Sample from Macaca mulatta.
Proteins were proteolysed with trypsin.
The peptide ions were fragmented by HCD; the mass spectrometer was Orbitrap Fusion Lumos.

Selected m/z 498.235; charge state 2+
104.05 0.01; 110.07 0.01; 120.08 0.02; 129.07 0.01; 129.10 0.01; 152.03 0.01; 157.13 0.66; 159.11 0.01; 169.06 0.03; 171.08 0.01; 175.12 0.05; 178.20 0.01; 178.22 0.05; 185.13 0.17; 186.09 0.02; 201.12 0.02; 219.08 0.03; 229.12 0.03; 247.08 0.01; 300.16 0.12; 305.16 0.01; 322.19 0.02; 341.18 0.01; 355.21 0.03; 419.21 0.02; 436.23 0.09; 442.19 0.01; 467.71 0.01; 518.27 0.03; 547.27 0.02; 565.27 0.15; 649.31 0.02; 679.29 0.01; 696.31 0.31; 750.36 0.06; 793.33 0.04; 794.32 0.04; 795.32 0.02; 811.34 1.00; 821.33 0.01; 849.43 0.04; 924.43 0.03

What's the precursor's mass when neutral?
Evaluating 2 × (m/z − 1.00728) gives 994.455 Da.

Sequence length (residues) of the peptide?
The peptide is 8 residues long.

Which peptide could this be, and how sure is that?
- ALDMENFR - 99%

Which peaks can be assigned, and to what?
m/z 175.12: y1
m/z 322.19: y2
m/z 436.23: y3
m/z 565.27: y4
m/z 696.31: y5
m/z 811.34: y6
m/z 924.43: y7
m/z 185.13: b2
m/z 300.16: b3
m/z 305.16: y2-NH3
m/z 419.21: y3-NH3
m/z 547.27: y4-H2O
m/z 679.29: y5-NH3
m/z 793.33: y6-H2O
m/z 157.13: a2
m/z 201.12: int(LD-CO)
m/z 219.08: int(DM-CO)
m/z 229.12: int(LD)
m/z 247.08: int(DM)
m/z 104.05: imm M
m/z 120.08: imm F

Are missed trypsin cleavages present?
No missed sites.

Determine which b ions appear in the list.
b2 and b3.